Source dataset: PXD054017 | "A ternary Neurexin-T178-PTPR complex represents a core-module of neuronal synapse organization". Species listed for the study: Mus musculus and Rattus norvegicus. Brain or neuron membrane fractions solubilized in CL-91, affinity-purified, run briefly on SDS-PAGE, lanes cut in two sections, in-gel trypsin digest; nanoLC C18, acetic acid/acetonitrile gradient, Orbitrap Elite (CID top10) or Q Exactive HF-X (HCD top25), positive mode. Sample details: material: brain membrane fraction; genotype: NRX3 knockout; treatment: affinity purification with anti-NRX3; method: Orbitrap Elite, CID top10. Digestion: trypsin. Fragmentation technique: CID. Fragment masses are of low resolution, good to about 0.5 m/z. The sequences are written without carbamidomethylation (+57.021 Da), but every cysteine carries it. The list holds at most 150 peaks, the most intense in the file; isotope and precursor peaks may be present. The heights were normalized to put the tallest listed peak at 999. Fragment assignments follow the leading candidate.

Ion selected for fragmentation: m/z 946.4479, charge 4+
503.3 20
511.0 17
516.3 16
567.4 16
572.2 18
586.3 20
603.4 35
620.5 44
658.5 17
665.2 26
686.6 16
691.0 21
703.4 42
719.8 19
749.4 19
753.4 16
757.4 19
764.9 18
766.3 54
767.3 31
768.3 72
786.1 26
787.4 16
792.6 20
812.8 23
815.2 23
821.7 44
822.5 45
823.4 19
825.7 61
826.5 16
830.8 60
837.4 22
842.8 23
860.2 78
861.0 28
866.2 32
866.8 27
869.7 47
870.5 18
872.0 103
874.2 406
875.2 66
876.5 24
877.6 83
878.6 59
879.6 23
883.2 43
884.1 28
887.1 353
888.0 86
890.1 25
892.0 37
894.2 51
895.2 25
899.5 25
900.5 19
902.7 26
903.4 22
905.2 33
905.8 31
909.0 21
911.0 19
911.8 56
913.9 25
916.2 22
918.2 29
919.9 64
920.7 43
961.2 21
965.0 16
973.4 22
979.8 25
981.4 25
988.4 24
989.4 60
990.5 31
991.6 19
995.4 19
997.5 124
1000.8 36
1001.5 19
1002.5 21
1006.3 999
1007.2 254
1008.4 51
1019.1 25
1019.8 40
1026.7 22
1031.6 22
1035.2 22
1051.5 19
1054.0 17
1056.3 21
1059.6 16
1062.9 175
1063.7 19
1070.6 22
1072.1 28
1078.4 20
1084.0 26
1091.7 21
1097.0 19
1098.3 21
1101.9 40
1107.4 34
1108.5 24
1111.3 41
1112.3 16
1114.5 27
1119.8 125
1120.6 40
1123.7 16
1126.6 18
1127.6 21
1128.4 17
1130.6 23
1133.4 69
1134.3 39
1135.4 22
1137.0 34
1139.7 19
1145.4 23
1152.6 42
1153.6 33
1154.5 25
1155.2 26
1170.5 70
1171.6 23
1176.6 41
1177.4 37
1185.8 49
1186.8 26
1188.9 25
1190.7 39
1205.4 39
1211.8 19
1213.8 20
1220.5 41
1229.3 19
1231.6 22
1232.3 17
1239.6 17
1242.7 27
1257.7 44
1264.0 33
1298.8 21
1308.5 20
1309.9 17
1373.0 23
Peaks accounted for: 1006.3 y_17^2, 874.2 y_15^2, 887.1 b_17^2, 1062.9 y_18^2, 1119.8 y_19^2, 997.5 y_17-H2O^2 or y_17-NH3^2, 872.0 y_23^3, 1170.5 b_11, 766.3 b_8, 822.5 y_7, 620.5 y_5, 767.3 b_8 13C, 665.2 b_7, 1171.6 b_11 13C, 823.4 y_7 13C
Suggested sequence: SDFGGSNTQLYSSSNNLYTPDYSVHILSDVQFVK (99%)
Modified residues: none
Chemical formula: C168H248N42O58
Calculated mass: 3781.7748 Da
Error: -3.2 ppm
Share of listed intensity explained: 38%
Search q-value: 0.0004
Protein's organism: Mus musculus